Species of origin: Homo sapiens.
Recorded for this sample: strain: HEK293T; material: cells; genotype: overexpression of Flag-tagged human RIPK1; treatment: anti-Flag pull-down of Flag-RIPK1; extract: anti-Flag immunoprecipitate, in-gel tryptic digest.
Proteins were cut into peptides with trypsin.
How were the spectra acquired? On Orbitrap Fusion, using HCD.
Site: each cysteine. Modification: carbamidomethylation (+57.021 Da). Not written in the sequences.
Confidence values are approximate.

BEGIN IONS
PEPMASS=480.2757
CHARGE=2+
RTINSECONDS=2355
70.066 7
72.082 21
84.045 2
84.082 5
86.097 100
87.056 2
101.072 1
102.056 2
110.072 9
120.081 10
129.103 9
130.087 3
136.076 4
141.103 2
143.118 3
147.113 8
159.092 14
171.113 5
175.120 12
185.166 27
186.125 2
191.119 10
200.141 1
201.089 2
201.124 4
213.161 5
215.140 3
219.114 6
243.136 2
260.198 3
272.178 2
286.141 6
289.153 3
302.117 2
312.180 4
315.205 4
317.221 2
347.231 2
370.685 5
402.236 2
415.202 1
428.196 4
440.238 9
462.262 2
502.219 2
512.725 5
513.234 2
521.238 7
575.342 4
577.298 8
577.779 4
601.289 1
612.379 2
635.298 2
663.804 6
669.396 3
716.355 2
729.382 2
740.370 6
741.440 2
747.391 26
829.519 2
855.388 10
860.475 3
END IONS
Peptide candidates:
* VIGDLDTVK: 99%
PTMs: none
Theoretical neutral mass: 958.5335 Da
Error: +3.5 ppm
Intensity explained: 54%
Bonds covered: 6 of 8
From protein: E3 ubiquitin-protein ligase MIB2 (MIB2, Q96AX9)
Organism: Homo sapiens
Residues the ladder does not order: G3-D4, T7-V8
Assigned peaks: {"72.082": "immonium V", "84.082": "immonium K-NH3", "86.097": "immonium L/I", "129.103": "y1-H2O", "130.087": "y1-NH3", "143.118": "internal IG-CO", "147.113": "y1", "171.113": "internal IG", "185.166": "a2", "201.124": "internal TV", "213.161": "b2", "286.141": "internal IGD", "347.231": "y3", "462.262": "y4", "575.342": "y5", "729.382": "y7-H2O", "747.391": "y7", "860.475": "y8"}